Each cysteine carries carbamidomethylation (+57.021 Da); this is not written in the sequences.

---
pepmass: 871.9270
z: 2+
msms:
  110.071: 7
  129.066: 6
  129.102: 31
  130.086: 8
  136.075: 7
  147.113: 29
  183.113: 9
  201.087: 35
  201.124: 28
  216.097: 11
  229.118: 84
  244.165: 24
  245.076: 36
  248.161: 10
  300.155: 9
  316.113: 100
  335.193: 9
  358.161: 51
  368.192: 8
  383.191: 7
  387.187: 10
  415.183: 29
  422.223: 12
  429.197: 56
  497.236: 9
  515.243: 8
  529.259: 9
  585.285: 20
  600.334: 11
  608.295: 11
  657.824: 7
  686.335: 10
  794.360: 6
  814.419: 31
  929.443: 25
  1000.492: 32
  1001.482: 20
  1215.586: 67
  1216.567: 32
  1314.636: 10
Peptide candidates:
#1 IDEAVSQADKTYSSTK, probability 0.99
PTMs: none
Formula: C73H119N19O30
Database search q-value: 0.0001
Source protein: Calcofluor white hypersensitive protein (NCU04605, Q1K6B5)
Species: Neurospora crassa
Annotated peaks:
- internal DEA, 316.113
- b2, 229.118
- y11, 1215.586
- b4, 429.197
- b3, 358.161
- internal DE, 245.076
- internal EA, 201.087
- y9, 1000.492
- y1-18, 129.102
- y7, 814.419
- y1, 147.113
- internal DEAV, 415.183
- a2, 201.124
- y8, 929.443
- y5, 585.285
- y4, 422.223
- y11^2+, 608.295
- internal SQ, 216.097
- y2, 248.161
- internal EAVS, 387.187
- y6, 686.335
- y12, 1314.636
- internal EAV, 300.155
- y3, 335.193
- b10^2+, 529.259
- y1-17, 130.086
- y12^2+, 657.824
- imm(Y), 136.075

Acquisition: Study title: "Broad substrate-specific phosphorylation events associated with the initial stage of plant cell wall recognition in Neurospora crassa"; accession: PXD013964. The sample was obtained from Neurospora crassa. Experimental condition: strain: FGSC 2489; genotype: wild type; medium: Vogel's salts, pre-grown on 2% sucrose; treatment: glucomannodextrins; dose: 2 mM; time: 2 minute. Proteins were proteolysed with trypsin. Source instrument: Q Exactive.